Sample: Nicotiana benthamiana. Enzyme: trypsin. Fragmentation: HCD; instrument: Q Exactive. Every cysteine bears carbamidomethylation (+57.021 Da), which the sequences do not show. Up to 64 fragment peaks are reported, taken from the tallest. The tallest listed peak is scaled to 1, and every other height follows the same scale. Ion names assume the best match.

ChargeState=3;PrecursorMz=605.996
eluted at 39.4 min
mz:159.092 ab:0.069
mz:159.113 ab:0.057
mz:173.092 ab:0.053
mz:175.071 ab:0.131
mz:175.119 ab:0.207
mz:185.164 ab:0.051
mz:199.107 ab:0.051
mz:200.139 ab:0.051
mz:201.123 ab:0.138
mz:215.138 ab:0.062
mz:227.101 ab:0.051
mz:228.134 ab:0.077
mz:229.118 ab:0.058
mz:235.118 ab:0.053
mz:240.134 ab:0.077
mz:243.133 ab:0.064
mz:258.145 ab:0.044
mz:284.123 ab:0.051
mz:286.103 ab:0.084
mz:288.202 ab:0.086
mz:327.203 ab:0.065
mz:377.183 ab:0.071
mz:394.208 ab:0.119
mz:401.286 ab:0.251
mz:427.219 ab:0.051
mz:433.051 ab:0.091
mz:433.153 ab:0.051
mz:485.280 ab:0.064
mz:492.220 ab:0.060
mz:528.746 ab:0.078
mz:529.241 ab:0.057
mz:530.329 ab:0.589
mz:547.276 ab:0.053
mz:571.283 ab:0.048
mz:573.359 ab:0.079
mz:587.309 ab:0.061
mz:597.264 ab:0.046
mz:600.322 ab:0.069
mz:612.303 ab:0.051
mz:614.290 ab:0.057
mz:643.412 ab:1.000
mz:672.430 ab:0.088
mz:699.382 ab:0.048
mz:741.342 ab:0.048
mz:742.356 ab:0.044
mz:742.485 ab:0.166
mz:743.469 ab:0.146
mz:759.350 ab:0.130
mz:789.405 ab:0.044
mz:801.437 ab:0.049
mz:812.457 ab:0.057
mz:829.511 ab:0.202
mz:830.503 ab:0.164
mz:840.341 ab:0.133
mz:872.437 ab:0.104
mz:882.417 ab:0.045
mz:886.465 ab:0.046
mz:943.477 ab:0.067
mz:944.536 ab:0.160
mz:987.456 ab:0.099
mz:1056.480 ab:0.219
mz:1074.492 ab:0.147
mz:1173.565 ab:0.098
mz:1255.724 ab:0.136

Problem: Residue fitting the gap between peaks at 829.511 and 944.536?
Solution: A gap of 115.025 fits aspartate (D), residue mass 115.027.

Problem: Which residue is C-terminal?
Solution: R (arginine).

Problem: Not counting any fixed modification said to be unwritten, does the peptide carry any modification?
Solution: None to report.

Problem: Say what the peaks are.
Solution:
175.071,b2+
175.119,y1+
199.107,internal PT
201.123,internal ID-CO
215.138,internal TI
229.118,internal ID
240.134,internal EK-H2O
243.133,internal LE
258.145,internal EK
286.103,b3-H2O+
288.202,y2+
327.203,internal KPT
401.286,y3+
427.219,internal PTID
433.153,b4+
528.746,b10-H2O++
529.241,b10-NH3++
530.329,y4+
600.322,p-NH3+++
643.412,y5+
741.342,b7-H2O+
742.485,y6+
759.350,b7+
812.457,y14-H2O++
829.511,y7+
872.437,b8+
944.536,y8+
987.456,b9+
1056.480,b10-H2O+
1074.492,b10+
1173.565,b11+
1255.724,y11+

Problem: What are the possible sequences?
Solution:
  SSEEKPTIDSVLEILR 99%

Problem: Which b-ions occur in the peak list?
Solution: b2, b4, b7, b8, b9, b10 and b11.